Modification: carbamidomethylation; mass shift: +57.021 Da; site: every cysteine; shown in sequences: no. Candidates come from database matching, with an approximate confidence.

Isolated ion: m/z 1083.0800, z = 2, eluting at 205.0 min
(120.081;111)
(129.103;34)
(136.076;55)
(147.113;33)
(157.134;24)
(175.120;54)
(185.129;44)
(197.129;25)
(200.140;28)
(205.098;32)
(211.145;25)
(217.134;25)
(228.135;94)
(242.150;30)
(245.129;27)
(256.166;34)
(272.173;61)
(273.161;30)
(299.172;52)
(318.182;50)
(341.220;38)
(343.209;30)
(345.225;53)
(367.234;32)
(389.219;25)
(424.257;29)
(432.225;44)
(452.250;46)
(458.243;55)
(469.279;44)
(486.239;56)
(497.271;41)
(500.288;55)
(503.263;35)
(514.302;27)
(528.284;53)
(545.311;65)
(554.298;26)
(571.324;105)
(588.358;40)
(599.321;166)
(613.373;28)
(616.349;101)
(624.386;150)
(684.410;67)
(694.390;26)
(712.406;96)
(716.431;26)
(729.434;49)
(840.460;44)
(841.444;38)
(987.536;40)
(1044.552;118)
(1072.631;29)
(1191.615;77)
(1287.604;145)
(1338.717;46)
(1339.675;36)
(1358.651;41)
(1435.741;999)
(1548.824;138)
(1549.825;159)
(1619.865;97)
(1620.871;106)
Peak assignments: {"imm(F)": 120.081, "internal LA-CO": 157.134, "y1": 175.120, "internal LA": 185.129, "internal LN-CO": 200.140, "b2": 205.098, "internal LP": 211.145, "internal PF-CO": 217.134, "internal LN": 228.135, "internal PF": 245.129, "internal LAA": 256.166, "y2": 272.173, "internal NLA": 299.172, "b3": 318.182, "internal LNL": 341.220, "y3": 343.209, "b4": 432.225, "b5-NH3": 528.284, "b5": 545.311, "b6-NH3": 599.321, "b6": 616.349, "y6": 624.386, "b7-NH3": 712.406, "b7": 729.434, "y8": 840.460, "y9": 987.536, "y10": 1044.552, "y11": 1191.615, "y13": 1435.741, "y14": 1548.824, "y14 isotope": 1549.825, "y15": 1619.865, "y15 isotope": 1620.871}
Putative peptide: GFLNLALPFFGFSEPLAAPR as its M+1 isotope
Confidence: 90%
Calculated monoisotopic mass: 2163.1517 Da | Taxon: Homo sapiens | Precursor neutral mass: 2164.145 Da (M+1 peak)

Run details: Source species: Homo sapiens. Sample conditions: run type: fraction series; strain: HEK293; material: cells; dose: 250 µg peptide; fraction: 05. Fragmentation used: HCD.